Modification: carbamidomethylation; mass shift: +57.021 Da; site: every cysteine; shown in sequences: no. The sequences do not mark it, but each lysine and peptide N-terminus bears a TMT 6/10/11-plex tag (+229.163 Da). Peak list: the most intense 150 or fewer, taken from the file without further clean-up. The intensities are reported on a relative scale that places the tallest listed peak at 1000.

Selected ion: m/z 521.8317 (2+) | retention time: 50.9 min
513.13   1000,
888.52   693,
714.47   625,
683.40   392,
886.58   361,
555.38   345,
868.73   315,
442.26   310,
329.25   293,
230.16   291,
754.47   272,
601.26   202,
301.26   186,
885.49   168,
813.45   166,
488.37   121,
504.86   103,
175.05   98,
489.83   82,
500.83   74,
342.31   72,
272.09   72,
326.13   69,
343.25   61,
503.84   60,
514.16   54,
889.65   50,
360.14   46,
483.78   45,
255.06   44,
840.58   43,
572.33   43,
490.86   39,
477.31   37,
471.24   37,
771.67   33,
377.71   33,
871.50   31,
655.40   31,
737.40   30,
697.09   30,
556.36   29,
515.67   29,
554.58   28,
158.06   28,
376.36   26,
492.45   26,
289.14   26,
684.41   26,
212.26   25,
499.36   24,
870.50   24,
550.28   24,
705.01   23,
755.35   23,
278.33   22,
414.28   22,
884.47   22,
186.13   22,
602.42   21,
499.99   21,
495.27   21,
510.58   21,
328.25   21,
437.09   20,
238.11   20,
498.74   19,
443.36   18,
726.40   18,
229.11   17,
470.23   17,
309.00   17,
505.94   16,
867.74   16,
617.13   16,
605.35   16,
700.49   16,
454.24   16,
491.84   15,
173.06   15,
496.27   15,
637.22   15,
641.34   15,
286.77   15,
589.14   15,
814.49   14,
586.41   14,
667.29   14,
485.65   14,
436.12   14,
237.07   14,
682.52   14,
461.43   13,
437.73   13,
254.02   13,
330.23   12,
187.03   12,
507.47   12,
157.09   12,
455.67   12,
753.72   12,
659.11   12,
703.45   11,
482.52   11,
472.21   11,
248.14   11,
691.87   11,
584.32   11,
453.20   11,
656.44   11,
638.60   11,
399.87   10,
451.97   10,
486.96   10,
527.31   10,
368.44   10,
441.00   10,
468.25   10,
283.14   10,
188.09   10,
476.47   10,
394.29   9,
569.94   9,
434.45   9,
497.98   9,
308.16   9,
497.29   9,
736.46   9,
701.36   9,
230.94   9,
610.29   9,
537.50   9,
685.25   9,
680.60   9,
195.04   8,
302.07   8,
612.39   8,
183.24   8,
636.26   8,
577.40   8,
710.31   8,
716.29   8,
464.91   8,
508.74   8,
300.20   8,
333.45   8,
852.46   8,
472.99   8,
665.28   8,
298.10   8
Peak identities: 175.05 [y1 +R] | 289.14 [y2 +N] | 360.14 [y3 +A] | 488.37 [y4 +Q] | 601.26 [y5 +L] | 714.47 [y6 +L] | 329.25 [b1 +V] | 442.26 [b2 +L] | 555.38 [b3 +L] | 683.40 [b4 +Q] | 754.47 [b5 +A] | 158.06 [y1-NH3] | 272.09 [y2-NH3] | 471.24 [y4-NH3] | 737.40 [b5-NH3] | 301.26 [a1] | 414.28 [a2] | 655.40 [a4] | 513.13 [precursor-H2O(2+)] | 443.36 [b2 13C] | 472.21 [y4-NH3 13C] | 556.36 [b3 13C] | 602.42 [y5 13C] | 684.41 [b4 13C] | 755.35 [b5 13C]
Candidates, best first: {"VLLQANR": "99%"}
Modifications: only the fixed ones | Formula: C43[13C]4H84N13[15N]O12 | Backbone bonds with an ion: 6 of 6 | Protein: Annexin A5 (ANXA5, P08758) | Position in protein: 155-161 | Termini: one end was not made by the enzyme | Stretches of unproven order: none

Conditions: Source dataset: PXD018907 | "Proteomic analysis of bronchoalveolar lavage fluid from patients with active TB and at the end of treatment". Organism of origin: Homo sapiens. Exploratory study of the host proteome in bronchoalveolar lavage fluid supernatant from tuberculosis patients, comparing active pretreatment TB cases with clinically cured patients at the end of standard 6-month therapy (one of whom later relapsed). All ten patient samples were multiplexed in a single TMT 10-plex set and fractionated into 10 fractions before LC-MS. Recorded for this sample: material: bronchoalveolar lavage fluid supernatant; mixed groups: active TB pretreatment and end of treatment in one TMT set; extract: albumin and IgG depleted, C18 StageTip fractionated peptides; fraction: fraction 6. Digestion protease: trypsin. The spectra come from Orbitrap Fusion Lumos, and fragmentation was by CID. Fragments were measured at unit resolution, so match them within 0.5 m/z.